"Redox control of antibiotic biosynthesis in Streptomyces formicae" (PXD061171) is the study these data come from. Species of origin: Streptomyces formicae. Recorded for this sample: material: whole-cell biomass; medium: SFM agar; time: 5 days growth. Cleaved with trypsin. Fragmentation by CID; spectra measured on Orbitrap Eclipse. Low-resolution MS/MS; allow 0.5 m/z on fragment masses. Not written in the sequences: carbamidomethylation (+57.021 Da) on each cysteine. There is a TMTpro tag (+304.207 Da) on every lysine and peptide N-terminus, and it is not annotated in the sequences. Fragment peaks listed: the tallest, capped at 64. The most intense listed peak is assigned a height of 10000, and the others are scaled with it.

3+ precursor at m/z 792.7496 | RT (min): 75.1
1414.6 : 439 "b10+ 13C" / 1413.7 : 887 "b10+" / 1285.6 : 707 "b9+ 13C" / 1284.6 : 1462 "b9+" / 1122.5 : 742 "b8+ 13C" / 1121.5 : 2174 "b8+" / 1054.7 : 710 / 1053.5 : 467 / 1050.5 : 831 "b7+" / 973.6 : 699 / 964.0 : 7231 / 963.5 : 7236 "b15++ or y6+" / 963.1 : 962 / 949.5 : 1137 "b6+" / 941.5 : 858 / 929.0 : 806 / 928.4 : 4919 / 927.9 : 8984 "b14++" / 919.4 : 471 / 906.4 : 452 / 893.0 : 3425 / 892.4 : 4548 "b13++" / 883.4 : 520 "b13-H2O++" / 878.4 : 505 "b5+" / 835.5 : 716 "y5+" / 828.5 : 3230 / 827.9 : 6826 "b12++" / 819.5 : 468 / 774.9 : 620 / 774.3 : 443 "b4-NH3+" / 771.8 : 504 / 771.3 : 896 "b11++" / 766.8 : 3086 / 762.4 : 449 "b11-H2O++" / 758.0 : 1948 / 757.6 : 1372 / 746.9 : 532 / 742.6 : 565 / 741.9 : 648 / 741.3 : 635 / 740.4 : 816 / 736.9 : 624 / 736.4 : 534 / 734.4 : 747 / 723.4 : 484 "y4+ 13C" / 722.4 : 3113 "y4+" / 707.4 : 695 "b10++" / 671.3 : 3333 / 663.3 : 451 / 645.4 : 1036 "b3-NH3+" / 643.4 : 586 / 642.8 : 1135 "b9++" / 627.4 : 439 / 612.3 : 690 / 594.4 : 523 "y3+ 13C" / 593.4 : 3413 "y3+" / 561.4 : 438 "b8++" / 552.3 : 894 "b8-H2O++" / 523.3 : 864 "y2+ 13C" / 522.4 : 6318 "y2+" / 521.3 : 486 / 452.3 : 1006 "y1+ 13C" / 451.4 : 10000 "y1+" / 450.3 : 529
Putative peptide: WNGESATAYEQLEAAK, probability 99%
Modifications: only the fixed ones; Elemental formula: C93[13C]14H164N22[15N]4O34; Error: +0.6 ppm; Explained intensity: 61%; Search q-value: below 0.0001; Taxon: Streptomyces formicae